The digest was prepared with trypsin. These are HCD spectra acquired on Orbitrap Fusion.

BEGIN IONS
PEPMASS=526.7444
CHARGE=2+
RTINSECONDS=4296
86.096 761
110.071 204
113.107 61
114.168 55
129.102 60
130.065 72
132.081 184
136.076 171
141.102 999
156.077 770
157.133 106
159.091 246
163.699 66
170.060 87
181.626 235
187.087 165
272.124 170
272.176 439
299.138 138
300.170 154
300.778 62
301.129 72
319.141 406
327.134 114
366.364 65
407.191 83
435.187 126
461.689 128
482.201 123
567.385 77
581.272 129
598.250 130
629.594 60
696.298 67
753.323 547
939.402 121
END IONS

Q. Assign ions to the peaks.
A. 156.077 is y1 +H, 319.141 is y2 +Y, 482.201 is y3 +Y, 581.272 is y4 +V, 696.298 is y5 +D, 753.323 is y6 +G, 939.402 is y7 +W, 300.170 is b2 +LW, 301.129 is y2-H2O, 272.176 is a2, 272.124 is int GDV, 299.138 is int YY-CO, 327.134 is int YY, 435.187 is int GDVY, 86.096 is imm L/I, 110.071 is imm H, 136.076 is imm Y, 159.091 is imm W

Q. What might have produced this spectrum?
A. LWGDVYYH - 0.99

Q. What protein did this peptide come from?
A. 110 kDa U5 small nuclear ribonucleoprotein component CLO (CLO, Q9LNC5), residues 357 to 364 (other genes whose proteins hold it: 9).

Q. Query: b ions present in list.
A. b2.